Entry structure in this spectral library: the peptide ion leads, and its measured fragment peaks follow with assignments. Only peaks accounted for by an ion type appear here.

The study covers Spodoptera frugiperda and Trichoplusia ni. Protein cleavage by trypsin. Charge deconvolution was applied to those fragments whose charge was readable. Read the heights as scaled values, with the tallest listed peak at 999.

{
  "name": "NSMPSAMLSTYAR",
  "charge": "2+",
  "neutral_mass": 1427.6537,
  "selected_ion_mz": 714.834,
  "peaks": [[136.076, 28, "Imm-Y"], [174.087, 47, "a2"], [175.119, 11, "y1"], [184.072, 17, "b2-H2O"], [202.082, 97, "b2"], [256.128, 28, "int PSA"], [315.113, 44, "b3-H2O"], [316.097, 27, "b3-NH3"], [333.123, 71, "b3"], [387.174, 15, "int MPSA"], [510.271, 12, "y4"], [597.302, 50, "y5"], [710.393, 68, "y6"], [841.419, 79, "y7"], [912.464, 74, "y8"], [999.497, 152, "y9"], [1096.546, 999, "y10"], [1227.591, 24, "y11"]]
}
Confidence: confident

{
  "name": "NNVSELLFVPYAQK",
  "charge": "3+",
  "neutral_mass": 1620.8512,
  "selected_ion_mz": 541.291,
  "peaks": [[120.081, 210, "Imm-F"], [129.102, 16, "y1-H2O"], [200.103, 11, "int AQ"], [219.148, 40, "int FV-CO"], [229.093, 68, "b2"], [233.128, 34, "int PY-CO"], [247.144, 11, "int FV"], [257.161, 18, "y2-H2O"], [258.146, 37, "y2-NH3"], [261.123, 51, "int PY"], [275.171, 34, "y2"], [328.161, 66, "b3"], [330.168, 17, "int SEL"], [332.159, 32, "int PYA"], [346.209, 92, "y3"], [398.164, 10, "b4-NH3"], [460.219, 72, "int PYAQ"], [509.273, 75, "y4"], [526.230, 48, "b5-H2O"], [527.212, 10, "b5-NH3"], [544.238, 32, "b5"], [606.325, 999, "y5"], [639.317, 11, "b6-H2O"], [640.291, 68, "b6-NH3"], [657.318, 121, "b6"], [705.391, 119, "y6"], [752.394, 15, "b7-H2O"], [753.382, 68, "b7-NH3"], [770.401, 91, "b7"], [852.459, 161, "y7"], [900.448, 17, "b8-NH3"], [917.477, 13, "b8"]]
}
Confidence: confident

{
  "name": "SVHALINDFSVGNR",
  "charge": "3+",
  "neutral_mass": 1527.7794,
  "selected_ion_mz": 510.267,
  "peaks": [[120.081, 418, "Imm-F"], [159.112, 35, "a2"], [175.119, 82, "y1"], [187.108, 30, "b2"], [209.103, 27, "int HA"], [228.134, 25, "int IN"], [230.077, 31, "int ND"], [235.107, 70, "int FS"], [306.155, 30, "b3-H2O"], [324.166, 93, "b3"], [329.158, 26, "y3-NH3"], [346.184, 425, "y3"], [395.206, 255, "b4"], [445.252, 368, "y4"], [480.291, 25, "a5"], [508.286, 320, "b5"], [532.284, 999, "y5"], [621.377, 141, "b6"], [679.348, 162, "y6"], [735.414, 33, "b7"], [794.382, 36, "y7"], [833.413, 30, "b8-NH3"], [850.447, 362, "b8"]]
}
Confidence: confident

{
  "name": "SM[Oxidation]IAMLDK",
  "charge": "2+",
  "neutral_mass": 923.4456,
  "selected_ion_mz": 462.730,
  "peaks": [[129.102, 164, "y1-H2O"], [130.087, 101, "y1-NH3"], [147.113, 230, "y1"], [171.077, 267, "b2-CH4SO"], [235.075, 595, "b2"], [262.140, 361, "y2"], [316.169, 205, "int IAM"], [348.161, 89, "b3"], [375.224, 304, "y3"], [430.729, 292, "precursor-CH4SO 2+"], [506.265, 251, "y4"], [577.302, 778, "y5"], [690.387, 999, "y6"], [773.421, 122, "y7-CH4SO"]]
}
Confidence: confident